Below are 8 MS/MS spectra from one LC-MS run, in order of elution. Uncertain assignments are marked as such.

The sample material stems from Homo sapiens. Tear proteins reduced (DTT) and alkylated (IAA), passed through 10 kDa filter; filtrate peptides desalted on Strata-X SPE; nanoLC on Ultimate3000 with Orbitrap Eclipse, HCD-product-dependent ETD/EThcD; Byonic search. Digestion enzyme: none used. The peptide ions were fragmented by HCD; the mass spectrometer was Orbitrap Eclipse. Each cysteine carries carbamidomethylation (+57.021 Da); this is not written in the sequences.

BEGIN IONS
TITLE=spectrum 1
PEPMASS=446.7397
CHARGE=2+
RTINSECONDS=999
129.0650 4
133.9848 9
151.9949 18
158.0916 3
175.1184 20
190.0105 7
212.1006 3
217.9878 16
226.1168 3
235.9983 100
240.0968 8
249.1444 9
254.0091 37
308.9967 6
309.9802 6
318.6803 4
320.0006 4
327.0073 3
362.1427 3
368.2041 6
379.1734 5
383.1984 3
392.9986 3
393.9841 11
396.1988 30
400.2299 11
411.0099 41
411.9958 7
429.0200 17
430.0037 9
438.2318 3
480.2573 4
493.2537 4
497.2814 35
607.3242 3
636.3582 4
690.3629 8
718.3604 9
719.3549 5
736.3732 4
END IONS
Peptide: [Gln->pyro-Glu]-QGARPQPR 85%
Formula: C37H61N15O11
Bond coverage: 4 of 7
What each peak is: y4 = 497.2814 | b4 = 396.1988 | y1 = 175.1184 | y3 = 400.2299 | b7 = 718.3604 | y4(2+) = 249.1444 | b3 = 240.0968 | a7 = 690.3629 | a4 = 368.2041 | b4-NH3 = 379.1734 | y4-NH3 = 480.2573 | y5-NH3 = 636.3582 | b5 = 493.2537 | y5-NH3(2+) = 318.6803 | y1-NH3 = 158.0916 | a3 = 212.1006 | y3-NH3 = 383.1984

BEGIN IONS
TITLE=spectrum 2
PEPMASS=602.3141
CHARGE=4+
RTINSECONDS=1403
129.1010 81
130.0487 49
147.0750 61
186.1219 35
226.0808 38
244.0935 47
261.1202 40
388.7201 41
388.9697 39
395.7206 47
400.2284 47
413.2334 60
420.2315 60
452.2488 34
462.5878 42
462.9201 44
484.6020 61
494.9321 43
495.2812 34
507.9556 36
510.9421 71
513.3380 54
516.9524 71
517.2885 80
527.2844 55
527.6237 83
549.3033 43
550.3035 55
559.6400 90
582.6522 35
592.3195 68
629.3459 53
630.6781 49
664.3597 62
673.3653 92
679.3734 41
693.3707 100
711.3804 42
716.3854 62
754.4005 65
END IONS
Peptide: no peptide assigned

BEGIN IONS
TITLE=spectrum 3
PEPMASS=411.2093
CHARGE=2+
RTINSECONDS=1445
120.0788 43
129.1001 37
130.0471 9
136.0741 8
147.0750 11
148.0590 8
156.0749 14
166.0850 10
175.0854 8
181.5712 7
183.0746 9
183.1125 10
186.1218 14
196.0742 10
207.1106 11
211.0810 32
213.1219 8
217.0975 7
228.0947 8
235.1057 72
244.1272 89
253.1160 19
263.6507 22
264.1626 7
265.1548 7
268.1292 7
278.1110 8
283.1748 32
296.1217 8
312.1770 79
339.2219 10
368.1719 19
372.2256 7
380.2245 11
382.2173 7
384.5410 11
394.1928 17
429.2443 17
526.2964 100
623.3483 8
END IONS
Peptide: [Gln->pyro-Glu]-QSPPGKPQ 98%
Formula: C36H56N10O12
Bond coverage: 6 of 7
What each peak is: y5 = 526.2964 | y2 = 244.1272 | y6(2+) = 312.1770 | internal PGK = 283.1748 | y5(2+) = 263.6507 | y4 = 429.2443 | internal GK = 186.1218 | internal PPGK = 380.2245 | y1 = 147.0750 | y1-NH3 = 130.0471 | b3-H2O = 278.1110 | y6 = 623.3483 | b3 = 296.1217 | y3 = 372.2256 | a3 = 268.1292

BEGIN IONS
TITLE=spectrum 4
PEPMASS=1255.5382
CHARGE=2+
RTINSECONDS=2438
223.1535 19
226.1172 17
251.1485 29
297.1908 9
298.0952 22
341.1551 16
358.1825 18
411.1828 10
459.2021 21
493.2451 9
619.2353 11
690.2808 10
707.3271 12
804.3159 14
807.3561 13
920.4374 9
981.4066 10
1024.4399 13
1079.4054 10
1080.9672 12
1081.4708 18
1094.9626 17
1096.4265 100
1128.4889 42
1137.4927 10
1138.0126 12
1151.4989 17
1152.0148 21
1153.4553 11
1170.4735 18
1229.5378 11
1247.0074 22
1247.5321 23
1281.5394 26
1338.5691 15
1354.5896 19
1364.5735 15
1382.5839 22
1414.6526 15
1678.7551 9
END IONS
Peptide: unidentified

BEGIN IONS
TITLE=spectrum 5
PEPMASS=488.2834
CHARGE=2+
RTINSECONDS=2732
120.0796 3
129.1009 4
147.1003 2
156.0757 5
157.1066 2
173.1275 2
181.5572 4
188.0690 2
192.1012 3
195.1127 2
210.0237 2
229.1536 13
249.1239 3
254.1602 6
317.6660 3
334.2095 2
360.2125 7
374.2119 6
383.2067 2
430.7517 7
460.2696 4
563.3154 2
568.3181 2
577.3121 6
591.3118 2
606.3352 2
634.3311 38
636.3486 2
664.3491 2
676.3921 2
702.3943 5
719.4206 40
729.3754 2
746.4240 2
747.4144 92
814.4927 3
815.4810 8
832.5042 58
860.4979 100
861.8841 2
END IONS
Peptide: RPPPEGLLP 95%
Formula: C45H74N12O12
Bond coverage: 5 of 8
What each peak is: b8 = 860.4979 | b7 = 747.4144 | a8 = 832.5042 | a7 = 719.4206 | b6 = 634.3311 | y2 = 229.1536 | b8(2+) = 430.7517 | b2 = 254.1602 | b7(2+) = 374.2119 | b5 = 577.3121 | b6(2+) = 317.6660 | a6 = 606.3352 | internal PPPEGL = 591.3118 | internal PP = 195.1127

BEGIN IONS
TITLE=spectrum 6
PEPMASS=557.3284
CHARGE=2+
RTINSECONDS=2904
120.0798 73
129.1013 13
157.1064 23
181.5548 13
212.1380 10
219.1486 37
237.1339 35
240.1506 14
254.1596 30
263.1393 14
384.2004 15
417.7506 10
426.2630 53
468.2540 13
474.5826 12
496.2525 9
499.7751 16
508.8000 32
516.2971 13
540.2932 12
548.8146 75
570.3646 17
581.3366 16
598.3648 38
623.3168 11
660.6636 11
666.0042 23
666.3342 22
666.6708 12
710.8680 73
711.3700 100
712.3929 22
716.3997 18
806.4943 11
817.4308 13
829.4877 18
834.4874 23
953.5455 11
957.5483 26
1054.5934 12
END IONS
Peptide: RQLSLPRFP 98%
Formula: C51H84N16O12
Bond coverage: 5 of 8
What each peak is: precursor-NH3(2+) = 548.8146 | imm(F) = 120.0798 | b7(2+) = 426.2630 | b5 = 598.3648 | y8 = 957.5483 | b7-NH3 = 834.4874 | y7 = 829.4877 | y6 = 716.3997 | b5-NH3 = 581.3366 | y2 = 263.1393 | y4 = 516.2971 | b4-NH3 = 468.2540 | b7-NH3(2+) = 417.7506

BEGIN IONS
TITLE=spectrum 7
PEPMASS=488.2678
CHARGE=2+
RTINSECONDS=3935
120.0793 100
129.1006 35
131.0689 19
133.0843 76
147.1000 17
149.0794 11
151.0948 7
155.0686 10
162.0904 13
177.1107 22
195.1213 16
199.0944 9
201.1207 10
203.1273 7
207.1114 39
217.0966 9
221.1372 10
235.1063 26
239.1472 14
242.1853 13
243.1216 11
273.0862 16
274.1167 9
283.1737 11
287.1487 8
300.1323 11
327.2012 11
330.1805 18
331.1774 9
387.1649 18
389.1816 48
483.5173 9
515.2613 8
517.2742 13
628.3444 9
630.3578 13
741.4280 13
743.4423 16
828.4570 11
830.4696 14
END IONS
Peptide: no reliable match

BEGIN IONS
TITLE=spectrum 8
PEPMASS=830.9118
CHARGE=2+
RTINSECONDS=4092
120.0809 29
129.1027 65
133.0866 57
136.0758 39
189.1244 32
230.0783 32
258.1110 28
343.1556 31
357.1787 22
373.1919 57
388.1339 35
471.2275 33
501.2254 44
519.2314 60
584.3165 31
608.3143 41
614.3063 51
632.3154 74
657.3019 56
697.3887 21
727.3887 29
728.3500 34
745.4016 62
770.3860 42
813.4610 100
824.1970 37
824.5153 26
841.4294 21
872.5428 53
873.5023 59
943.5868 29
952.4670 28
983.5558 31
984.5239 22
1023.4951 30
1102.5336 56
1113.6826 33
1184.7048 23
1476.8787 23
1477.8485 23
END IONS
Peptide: LSCSALLQDNIADAVA 90%
Formula: C69H117N19O26S
Bond coverage: 5 of 15
What each peak is: b6 = 632.3154 | b7 = 745.4016 | b5 = 519.2314 | b10 = 1102.5336 | b6-H2O = 614.3063 | internal LQDN = 471.2275 | y2 = 189.1244 | b7-H2O = 727.3887 | internal ADA = 258.1110 | y4-H2O = 357.1787